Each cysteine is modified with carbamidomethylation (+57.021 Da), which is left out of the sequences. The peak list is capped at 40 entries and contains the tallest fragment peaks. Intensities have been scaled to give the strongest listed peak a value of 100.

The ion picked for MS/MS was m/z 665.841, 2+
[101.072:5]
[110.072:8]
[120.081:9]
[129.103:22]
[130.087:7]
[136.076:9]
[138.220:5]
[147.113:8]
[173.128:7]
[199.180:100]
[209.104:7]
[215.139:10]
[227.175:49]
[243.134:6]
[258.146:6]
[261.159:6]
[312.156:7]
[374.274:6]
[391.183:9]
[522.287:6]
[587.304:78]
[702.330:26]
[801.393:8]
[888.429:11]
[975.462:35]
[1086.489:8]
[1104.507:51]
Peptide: LLESSVDPVDEK
Chance of being right: 0.99
Other possibilities: -
Calculated monoisotopic mass: 1329.6664 Da; From protein: Alpha-protein kinase 2 (ALPK2, Q86TB3); Position in protein: 1338-1349; Organism: Homo sapiens; Measured neutral mass: 1329.667 Da
What each peak is:
- 147.113: y(1)
- 391.183: y(3)
- 587.304: y(5)
- 702.330: y(6)
- 801.393: y(7)
- 888.429: y(8)
- 975.462: y(9)
- 1104.507: y(10)
- 227.175: b(2)
- 129.103: y(1)-H2O
- 130.087: y(1)-NH3
- 258.146: y(2)-H2O
- 1086.489: y(10)-H2O
- 199.180: a(2)
- 215.139: internal LE-CO
- 243.134: internal LE
- 312.156: internal VDP

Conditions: Biological source: Homo sapiens. Sample conditions: method: Q Exactive, LC-MS/MS. Digestion of the proteins employed trypsin. Fragmentation mode: HCD.